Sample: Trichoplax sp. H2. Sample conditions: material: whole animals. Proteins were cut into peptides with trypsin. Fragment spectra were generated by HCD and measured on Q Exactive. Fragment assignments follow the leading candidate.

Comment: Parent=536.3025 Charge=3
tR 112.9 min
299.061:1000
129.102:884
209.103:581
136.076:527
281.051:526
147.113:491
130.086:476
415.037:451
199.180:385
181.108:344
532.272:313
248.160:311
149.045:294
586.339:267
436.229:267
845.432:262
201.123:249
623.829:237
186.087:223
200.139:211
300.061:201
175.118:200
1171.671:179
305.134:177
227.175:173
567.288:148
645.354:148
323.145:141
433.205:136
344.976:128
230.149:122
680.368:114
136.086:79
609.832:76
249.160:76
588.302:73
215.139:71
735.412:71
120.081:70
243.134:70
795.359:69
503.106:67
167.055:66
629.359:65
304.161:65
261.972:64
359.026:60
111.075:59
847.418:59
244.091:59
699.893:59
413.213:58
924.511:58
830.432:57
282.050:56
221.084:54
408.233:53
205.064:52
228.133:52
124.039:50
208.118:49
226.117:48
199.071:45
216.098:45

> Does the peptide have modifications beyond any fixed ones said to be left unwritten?
No, nothing to report.

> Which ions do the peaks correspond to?
129.102 -> y1-H2O, 130.086 -> y1-NH3, 147.113 -> y1, 181.108 -> a2, 209.103 -> b2, 230.149 -> y2-H2O, 248.160 -> y2, 305.134 -> b3-H2O, 323.145 -> b3, 408.233 -> a4, 436.229 -> b4, 567.288 -> b10 2+, 586.339 -> y10 2+, 623.829 -> b11 2+, 680.368 -> b12 2+, 699.893 -> y12 2+, 735.412 -> y13 2+, 1171.671 -> y10

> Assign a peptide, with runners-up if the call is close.
HANIPTVDREIITK (almost certain)

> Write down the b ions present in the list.
b2, b3, b4, b10, b11 and b12.

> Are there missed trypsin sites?
Yes, 1: after R9.

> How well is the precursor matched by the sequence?
Against the calculated m/z of 536.3019, the error is +1.1 ppm.

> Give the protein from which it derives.
Syntaxin-binding protein 1 (TRIADDRAFT_20443, B3RPC7, Trichoplax adhaerens), residues 421 to 434.